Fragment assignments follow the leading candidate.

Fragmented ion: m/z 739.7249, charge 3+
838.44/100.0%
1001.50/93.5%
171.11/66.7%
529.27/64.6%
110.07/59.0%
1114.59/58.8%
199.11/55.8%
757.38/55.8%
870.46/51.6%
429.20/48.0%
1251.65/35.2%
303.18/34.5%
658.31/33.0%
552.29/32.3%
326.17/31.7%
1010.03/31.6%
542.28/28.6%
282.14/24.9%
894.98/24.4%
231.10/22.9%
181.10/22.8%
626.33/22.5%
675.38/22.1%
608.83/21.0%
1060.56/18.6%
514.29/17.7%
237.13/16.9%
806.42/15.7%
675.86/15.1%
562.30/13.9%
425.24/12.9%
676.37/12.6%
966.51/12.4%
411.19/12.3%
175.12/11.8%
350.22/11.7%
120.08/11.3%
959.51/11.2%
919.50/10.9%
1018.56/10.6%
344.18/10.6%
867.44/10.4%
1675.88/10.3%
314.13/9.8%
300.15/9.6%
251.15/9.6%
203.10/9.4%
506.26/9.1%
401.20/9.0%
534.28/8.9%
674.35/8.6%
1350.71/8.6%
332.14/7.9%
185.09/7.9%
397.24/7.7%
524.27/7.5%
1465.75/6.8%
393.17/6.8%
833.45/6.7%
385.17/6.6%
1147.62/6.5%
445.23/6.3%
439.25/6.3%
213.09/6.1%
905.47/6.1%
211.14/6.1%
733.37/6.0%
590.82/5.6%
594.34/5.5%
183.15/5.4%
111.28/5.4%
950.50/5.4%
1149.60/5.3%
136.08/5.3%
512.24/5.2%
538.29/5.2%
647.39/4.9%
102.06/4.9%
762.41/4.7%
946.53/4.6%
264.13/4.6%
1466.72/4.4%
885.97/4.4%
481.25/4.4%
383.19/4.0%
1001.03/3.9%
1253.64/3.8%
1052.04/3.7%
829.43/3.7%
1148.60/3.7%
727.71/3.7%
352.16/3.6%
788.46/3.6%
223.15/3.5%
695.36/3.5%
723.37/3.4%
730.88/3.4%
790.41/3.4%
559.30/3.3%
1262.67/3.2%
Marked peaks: [(102.06, "imm E"), (110.07, "imm H"), (171.11, "a2"), (175.12, "y1"), (181.10, "b2-H2O"), (183.15, "int(LP-CO)"), (185.09, "int(TT-H2O)"), (199.11, "b2"), (203.10, "int(TT)"), (211.14, "int(LP)"), (213.09, "int(TE-H2O)"), (223.15, "int(HL-CO)"), (231.10, "int(TE)"), (237.13, "int(VH)"), (251.15, "int(HL)"), (282.14, "b3-H2O"), (300.15, "b3"), (303.18, "y2"), (314.13, "int(TTE-H2O)"), (326.17, "int(PLD)"), (332.14, "int(TTE)"), (344.18, "int(TEL)"), (350.22, "int(VHL)"), (352.16, "int(DVH)"), (401.20, "a4"), (411.19, "b4-H2O"), (425.24, "int(PLDV)"), (429.20, "b4"), (439.25, "int(LPLD)"), (445.23, "int(TTEL)"), (481.25, "int(VHLM)"), (512.24, "y4-NH3"), (514.29, "a5"), (524.27, "b5-H2O"), (529.27, "y4"), (542.28, "b5"), (552.29, "b10++"), (562.30, "int(PLDVH)"), (608.83, "b11++"), (626.33, "y10++"), (658.31, "y5"), (674.35, "b12++"), (675.38, "int(PLDVHL)"), (675.86, "y11++"), (730.88, "b13++"), (733.37, "y12++"), (757.38, "y6"), (829.43, "y14-H2O++"), (838.44, "y14++"), (867.44, "b8"), (870.46, "y7"), (885.97, "y15-H2O++"), (894.98, "y15++"), (950.50, "y16-H2O++"), (959.51, "y16++"), (966.51, "b9"), (1001.03, "y17-H2O++"), (1001.50, "y8"), (1010.03, "y17++"), (1052.04, "y18-NH3++"), (1060.56, "y18++"), (1114.59, "y9"), (1251.65, "y10"), (1350.71, "y11"), (1465.75, "y12"), (1675.88, "y14")]
Interpretation: PTTELPLDVHLMIVEPEQR (99%)
Mods: none | Formula: C98H161N25O31S | Share of listed intensity explained: 87% | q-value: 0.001 | Order not fixed by the main ion series: P6-L7, P16-E17

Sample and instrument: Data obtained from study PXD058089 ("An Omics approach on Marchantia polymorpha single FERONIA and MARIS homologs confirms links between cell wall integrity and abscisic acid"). Species: Marchantia polymorpha. The sample: run type: fraction series; material: thallus with rhizoids; pooled conditions: Tak-1, Tak-2, Mpfer-1, Mpmri-1; extract: strong cation exchange fractionation; fraction: SCX fraction 8. The protein sample was treated with trypsin for digestion. Instrument: Q Exactive Plus, HCD.